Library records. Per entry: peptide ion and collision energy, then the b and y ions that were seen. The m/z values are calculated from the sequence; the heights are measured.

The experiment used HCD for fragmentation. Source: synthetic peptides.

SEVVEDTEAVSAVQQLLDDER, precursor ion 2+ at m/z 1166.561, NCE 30
175.119=13 y1
217.082=31 b2
304.162=45 y2
316.150=47 b3
415.219=15 b4
419.188=18 y3
534.215=33 y4
647.299=23 y5
760.384=24 y6
888.442=13 y7
960.416=23 b9
1016.501=33 y8
1115.569=31 y9
1186.606=29 y10
1273.638=100 y11
1372.707=33 y12
1443.744=41 y13
1572.786=11 y14
1673.834=9 y15

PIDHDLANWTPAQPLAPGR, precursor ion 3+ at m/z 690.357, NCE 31
175.119=7 y1
211.144=7 b2
232.140=3 y2
305.687=12 y6++
326.171=3 b3
329.193=20 y3
346.174=4 b6++
369.716=3 y7++
381.693=4 b7++
400.230=10 y4
438.714=8 b8++
453.761=25 y9++
463.230=3 b4
504.285=6 y10++
513.314=7 y5
531.754=9 b9++
578.257=7 b5
582.278=6 b10++
610.367=100 y6
691.341=37 b6
738.426=13 y7
762.378=15 b7
809.463=10 y8
876.421=24 b8
906.516=88 y9
1007.563=5 y10
1062.500=11 b9
1163.548=14 b10

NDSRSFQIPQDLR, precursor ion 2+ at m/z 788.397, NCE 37
175.119=28 y1
230.077=5 b2
288.203=100 y2
317.109=1 b3
403.230=2 y3
473.210=4 b4
560.242=1 b5
628.341=27 y5
630.346=2 y10++
673.862=40 y11++
707.311=2 b6
741.425=7 y6
835.369=8 b7
869.484=4 y7
948.453=10 b8
1016.552=5 y8
1103.584=10 y9
1173.565=2 b10
1288.592=21 b11
1401.676=1 b12

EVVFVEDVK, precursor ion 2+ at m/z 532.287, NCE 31
147.113=11 y1
229.118=39 b2
246.181=33 y2
328.187=5 b3
361.208=16 y3
368.697=5 y6++
418.232=3 y7++
475.255=3 b4
490.251=37 y4
589.319=69 y5
736.388=100 y6
835.456=63 y7
934.524=2 y8

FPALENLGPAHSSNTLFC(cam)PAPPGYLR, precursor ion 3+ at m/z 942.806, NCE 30
175.119=11 y1
245.128=17 b2
288.203=2 y2
316.166=19 b3
351.700=19 y6++
429.250=4 b4
435.745=5 y8++
515.761=8 y9++
558.292=7 b5
574.298=2 b11++
605.341=10 y5
617.814=5 b12++
672.335=3 b6
702.393=53 y6
718.352=3 b14++
768.876=11 b15++
773.430=10 y7
785.419=5 b7
825.418=13 b16++
870.483=100 y8
908.944=3 y16++
978.967=3 b18++
992.989=4 y18++
1021.499=8 y19++
1030.514=33 y9
1135.063=4 y21++
1147.589=3 b11
1177.582=33 y10
1199.584=7 y22++
1290.666=9 y11
1291.645=7 y24++
1391.714=4 y12
1592.789=3 y14

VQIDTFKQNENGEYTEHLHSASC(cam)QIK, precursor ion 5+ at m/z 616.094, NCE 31
147.113=14 y1
228.134=100 b2
260.197=9 y2
318.163=1 y5++
341.218=7 b3
388.255=2 y3
394.201=2 y10+++
456.245=4 b4
465.727=10 y8++
470.898=3 y12+++
522.269=4 y9++
525.252=9 y13+++
548.286=6 y4
557.293=3 b5
587.274=6 y15+++
590.798=20 y10++
625.288=3 y16+++
635.318=18 y5
655.320=18 y11++
687.836=4 b12++
705.843=47 y12++
706.355=50 y6
787.375=68 y13++
791.701=11 y20+++
793.387=29 y7
840.724=6 y21+++
851.896=12 y14++
874.406=10 y22+++
880.407=31 y15++
912.749=20 y23+++
930.446=30 y8
937.429=16 y16++
1043.530=10 y9
1058.971=5 y18++
1180.589=3 y10

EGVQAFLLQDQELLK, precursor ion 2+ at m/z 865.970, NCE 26
147.113=36 y1
187.071=20 b2
260.197=21 y2
286.140=20 b3
373.281=8 y3
414.198=21 b4
485.235=35 b5
502.324=12 y4
630.382=18 y5
632.304=23 b6
723.404=14 y12++
745.388=50 b7
745.409=50 y6
858.472=14 b8
873.468=70 y7
986.552=100 y8
1099.636=82 y9
1101.557=14 b10
1246.704=84 y10
1317.741=59 y11
1445.800=19 y12

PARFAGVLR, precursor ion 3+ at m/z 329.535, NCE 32
163.103=5 b3++
169.097=5 b2
175.119=62 y1
194.139=1 y3++
236.637=2 b4++
272.156=1 b5++
288.203=22 y2
325.198=8 b3
387.271=7 y3
409.753=8 y7++
444.293=33 y4
445.272=100 y8++
472.267=2 b4
515.330=22 y5
543.304=1 b5
600.325=12 b6
662.398=32 y6

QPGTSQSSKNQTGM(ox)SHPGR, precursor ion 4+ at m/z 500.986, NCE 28
175.119=6 y1
329.193=48 y3
379.174=21 y7++
410.200=10 y11+++
429.698=25 y8++
439.211=11 y12+++
466.252=10 y4
468.221=47 y13+++
493.727=8 y9++
510.907=18 y14+++
539.918=100 y15+++
550.749=24 y10++
553.284=9 y5
573.601=14 y16+++
592.608=65 y17+++
614.796=8 y11++
624.959=5 y18+++
658.312=10 y12++
701.828=24 y13++
757.341=9 y7

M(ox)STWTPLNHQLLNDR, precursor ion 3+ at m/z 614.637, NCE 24
175.119=6 y1
235.075=40 b2
259.140=1 y4++
290.146=1 y2
336.122=9 b3
379.711=1 y6++
404.189=3 y3
448.241=5 y7++
505.262=5 y8++
517.273=5 y4
522.202=2 b4
542.748=1 b9++
561.804=3 y9++
606.777=1 b10++
610.331=100 y10++
623.249=3 b5
630.357=8 y5
660.855=55 y11++
663.319=1 b11++
719.861=1 b12++
753.894=43 y12++
758.416=5 y6
776.882=1 b13++
804.418=36 y13++
833.386=1 b7
834.396=1 b14++
847.934=15 y14++
895.474=3 y7
947.429=1 b8
1009.517=2 y8
1122.601=1 y9
1219.654=4 y10
1320.702=1 y11

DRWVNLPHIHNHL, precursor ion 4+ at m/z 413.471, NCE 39
132.102=98 y1
269.161=61 y2
272.135=100 b2
279.145=7 b4++
383.204=26 y3
385.706=24 y6++
434.233=18 y7++
458.215=52 b3
520.263=32 y4
557.283=23 b4
633.347=21 y5
671.326=43 b5
770.406=6 y6
867.458=6 y7

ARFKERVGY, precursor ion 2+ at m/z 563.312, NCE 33
182.081=44 y1
228.146=29 b2
239.103=18 y2
394.730=42 b6++
449.743=13 y7++
472.775=12 b8++
494.272=35 y4
503.309=12 b4
527.793=15 y8++
623.315=31 y5
632.352=28 b5
751.410=49 y6
898.478=100 y7

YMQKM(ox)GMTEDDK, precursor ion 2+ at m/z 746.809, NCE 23
262.140=65 y2
377.167=18 y3
599.758=78 y10++
665.278=20 y11++
698.300=20 b5
738.297=100 y6
795.319=29 y7
942.354=50 y8
1070.449=26 y9
1116.452=16 b9
1231.479=61 b10
1346.506=22 b11

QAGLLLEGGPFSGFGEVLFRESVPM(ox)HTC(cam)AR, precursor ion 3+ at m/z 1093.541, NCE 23
175.119=9 y1
200.103=11 b2
257.124=8 b3
370.208=31 b4
483.293=33 b5
596.377=18 b6
602.266=9 y10++
725.419=23 b7
753.851=8 y12++
782.441=7 b8
810.393=11 y13++
839.462=12 b9
888.381=9 y7
952.959=9 y16++
1026.493=7 y17++
1055.004=12 y18++
1098.520=9 y19++
1196.121=8 b23++
1220.580=33 y21++
1249.091=51 y22++
1277.602=100 y23++
1342.123=79 y24++
1398.665=53 y25++
1455.207=26 y26++
1540.260=15 y28++